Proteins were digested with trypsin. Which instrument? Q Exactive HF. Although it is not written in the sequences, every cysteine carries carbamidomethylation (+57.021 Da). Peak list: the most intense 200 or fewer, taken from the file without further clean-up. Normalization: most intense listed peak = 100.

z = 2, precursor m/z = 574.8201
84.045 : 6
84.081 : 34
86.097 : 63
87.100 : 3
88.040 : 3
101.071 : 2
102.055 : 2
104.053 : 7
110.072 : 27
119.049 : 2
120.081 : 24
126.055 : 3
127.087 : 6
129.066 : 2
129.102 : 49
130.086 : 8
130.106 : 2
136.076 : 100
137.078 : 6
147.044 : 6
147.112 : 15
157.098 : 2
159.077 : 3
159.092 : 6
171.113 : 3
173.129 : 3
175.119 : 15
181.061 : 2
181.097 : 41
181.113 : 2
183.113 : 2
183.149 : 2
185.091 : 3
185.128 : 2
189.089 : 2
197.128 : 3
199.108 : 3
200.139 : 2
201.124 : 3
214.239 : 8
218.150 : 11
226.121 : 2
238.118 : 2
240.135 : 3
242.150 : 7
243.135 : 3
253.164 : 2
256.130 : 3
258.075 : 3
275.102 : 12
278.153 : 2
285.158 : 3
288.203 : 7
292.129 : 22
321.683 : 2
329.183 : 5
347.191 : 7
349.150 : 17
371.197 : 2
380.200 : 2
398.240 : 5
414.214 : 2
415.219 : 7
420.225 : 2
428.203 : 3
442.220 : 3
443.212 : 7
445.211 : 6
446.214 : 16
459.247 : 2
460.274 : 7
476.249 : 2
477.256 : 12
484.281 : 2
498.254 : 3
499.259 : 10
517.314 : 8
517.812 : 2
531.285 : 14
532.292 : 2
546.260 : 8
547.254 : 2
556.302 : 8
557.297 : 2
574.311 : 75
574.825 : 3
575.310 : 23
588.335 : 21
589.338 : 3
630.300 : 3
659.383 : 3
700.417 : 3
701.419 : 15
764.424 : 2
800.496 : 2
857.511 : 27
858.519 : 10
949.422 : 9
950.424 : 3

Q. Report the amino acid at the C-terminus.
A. Lysine, i.e. K.

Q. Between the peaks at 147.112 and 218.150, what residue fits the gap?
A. The distance between the peaks is 71.038, which fits the residue mass of alanine (A), 71.037.

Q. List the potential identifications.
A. YQGVIGALEAK
Estimated confidence: secure

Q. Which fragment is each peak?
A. 147.112 is y1, 218.150 is y2, 347.191 is y3, 460.274 is y4, 588.335 is y6, 701.419 is y7, 857.511 is y9, 292.129 is b2, 349.150 is b3, 129.102 is y1-H2O, 130.086 is y1-NH3, 200.139 is y2-H2O, 201.124 is y2-NH3, 329.183 is y3-H2O, 484.281 is y10-H2O(2+), 275.102 is b2-NH3, 129.066 is internal GA, 157.098 is internal GV, 171.113 is internal IG, 185.128 is internal AL, 242.150 is internal IGA, 243.135 is internal LE, 285.158 is internal QGV, 398.240 is internal QGVI, 84.045 is E-H2O immonium, 84.081 is K-NH3 immonium, 86.097 is L/I immonium, 101.071 is Q immonium, 102.055 is E immonium, 136.076 is Y immonium, 87.100 is L/I immonium iso1, 130.106 is y1-H2O iso1, 137.078 is Y immonium iso1, 589.338 is y6 iso1, 858.519 is y9 iso1

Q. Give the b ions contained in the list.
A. b2 and b3.

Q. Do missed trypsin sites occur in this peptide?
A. No site was missed.

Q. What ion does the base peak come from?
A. What appears at m/z 136.076 is Y immonium, namely the immonium ion of tyrosine.